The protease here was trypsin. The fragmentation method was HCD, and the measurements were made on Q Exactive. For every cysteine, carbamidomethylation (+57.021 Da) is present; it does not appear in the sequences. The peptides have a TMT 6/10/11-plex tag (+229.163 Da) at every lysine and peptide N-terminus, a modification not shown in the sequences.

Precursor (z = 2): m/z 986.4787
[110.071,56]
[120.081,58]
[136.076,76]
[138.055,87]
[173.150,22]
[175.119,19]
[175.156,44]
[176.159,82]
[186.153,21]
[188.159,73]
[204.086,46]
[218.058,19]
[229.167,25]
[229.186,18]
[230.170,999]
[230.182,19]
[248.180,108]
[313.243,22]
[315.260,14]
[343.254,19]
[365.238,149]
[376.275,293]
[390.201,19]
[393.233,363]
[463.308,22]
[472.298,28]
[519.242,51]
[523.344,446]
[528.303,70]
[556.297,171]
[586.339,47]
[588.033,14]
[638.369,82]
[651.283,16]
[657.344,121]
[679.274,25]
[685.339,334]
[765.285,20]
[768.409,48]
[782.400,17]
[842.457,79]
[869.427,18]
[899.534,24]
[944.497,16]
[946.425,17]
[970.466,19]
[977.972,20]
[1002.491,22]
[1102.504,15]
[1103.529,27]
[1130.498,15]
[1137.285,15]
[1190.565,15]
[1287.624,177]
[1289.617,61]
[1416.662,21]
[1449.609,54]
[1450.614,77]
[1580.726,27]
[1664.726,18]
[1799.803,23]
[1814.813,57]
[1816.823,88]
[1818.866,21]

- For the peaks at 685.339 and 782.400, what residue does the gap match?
  Subtraction gives 97.061, which matches the residue mass of proline (P) (97.053).

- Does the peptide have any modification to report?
  No, none to report.

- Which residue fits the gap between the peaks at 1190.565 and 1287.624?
  The step is 97.059; proline (P) has residue mass 97.053 and matches it.

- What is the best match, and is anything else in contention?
  YYEPSTCGFDFK, probability 99%

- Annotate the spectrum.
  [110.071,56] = ?
[120.081,58] = Imm-F
[136.076,76] = Imm-Y
[138.055,87] = ?
[173.150,22] = ?
[175.119,19] = ?
[175.156,44] = ?
[176.159,82] = ?
[186.153,21] = ?
[188.159,73] = ?
[204.086,46] = ?
[218.058,19] = int CG
[229.167,25] = ?
[229.186,18] = ?
[230.170,999] = whole tag
[230.182,19] = ?
[248.180,108] = ?
[313.243,22] = ?
[315.260,14] = ?
[343.254,19] = ?
[365.238,149] = a1
[376.275,293] = y1
[390.201,19] = ?
[393.233,363] = b1
[463.308,22] = ?
[472.298,28] = ?
[519.242,51] = ?
[523.344,446] = y2
[528.303,70] = a2
[556.297,171] = b2
[586.339,47] = ?
[588.033,14] = ?
[638.369,82] = y3
[651.283,16] = ?
[657.344,121] = a3
[679.274,25] = ?
[685.339,334] = b3
[765.285,20] = ?
[768.409,48] = y4-NH3
[782.400,17] = b4
[842.457,79] = y5
[869.427,18] = b5
[899.534,24] = ?
[944.497,16] = ?
[946.425,17] = ?
[970.466,19] = b6
[977.972,20] = p-NH3(2+)
[1002.491,22] = y6
[1102.504,15] = a7
[1103.529,27] = y7
[1130.498,15] = b7
[1137.285,15] = ?
[1190.565,15] = y8
[1287.624,177] = y9
[1289.617,61] = ?
[1416.662,21] = y10
[1449.609,54] = b10
[1450.614,77] = b10 M+1
[1580.726,27] = ?
[1664.726,18] = ?
[1799.803,23] = ?
[1814.813,57] = ?
[1816.823,88] = ?
[1818.866,21] = ?

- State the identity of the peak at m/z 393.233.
  The peak at m/z 393.233 comes from b1, that is, the first residue (Y), charge 1+.